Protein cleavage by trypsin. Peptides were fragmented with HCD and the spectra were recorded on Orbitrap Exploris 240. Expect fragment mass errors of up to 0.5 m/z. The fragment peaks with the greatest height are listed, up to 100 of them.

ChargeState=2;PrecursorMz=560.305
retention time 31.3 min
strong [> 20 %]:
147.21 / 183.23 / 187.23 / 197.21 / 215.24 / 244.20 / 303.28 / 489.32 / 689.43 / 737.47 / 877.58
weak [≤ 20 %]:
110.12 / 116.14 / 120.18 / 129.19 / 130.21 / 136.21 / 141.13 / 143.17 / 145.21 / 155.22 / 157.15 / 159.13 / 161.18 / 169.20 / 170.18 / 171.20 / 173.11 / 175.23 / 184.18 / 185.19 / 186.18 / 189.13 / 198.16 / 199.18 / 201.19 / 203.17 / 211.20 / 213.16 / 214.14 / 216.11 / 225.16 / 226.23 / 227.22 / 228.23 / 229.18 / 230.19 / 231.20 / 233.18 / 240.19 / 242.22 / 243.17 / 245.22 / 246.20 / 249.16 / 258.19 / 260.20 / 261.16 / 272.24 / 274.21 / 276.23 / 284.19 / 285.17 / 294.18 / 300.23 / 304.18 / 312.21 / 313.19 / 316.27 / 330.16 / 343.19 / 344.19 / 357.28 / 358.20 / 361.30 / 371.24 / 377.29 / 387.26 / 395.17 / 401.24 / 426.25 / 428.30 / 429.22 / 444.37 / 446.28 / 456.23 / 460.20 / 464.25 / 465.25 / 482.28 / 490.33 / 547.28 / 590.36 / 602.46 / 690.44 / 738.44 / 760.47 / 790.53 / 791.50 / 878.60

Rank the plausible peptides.
* ELSTSLWGVK (99%)

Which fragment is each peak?
129.19 = y1-H2O+, 147.21 = y1+, 159.13 = imm W, 215.24 = a2+, 225.16 = b2-H2O+, 229.18 = y2-NH3+, 243.17 = b2+, 303.28 = y3+, 312.21 = b3-H2O+, 330.16 = b3+, 489.32 = y4+, 602.46 = y5+, 689.43 = y6+, 690.44 = y6+ M+1, 790.53 = y7+, 791.50 = y7+ M+1, 877.58 = y8+, 878.60 = y8+ M+1

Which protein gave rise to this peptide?
Transmembrane emp24 domain-containing protein (552602, A0A7M7GTG7), residues 140 to 149.

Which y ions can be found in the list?
y1, y3, y4, y5, y6, y7 and y8.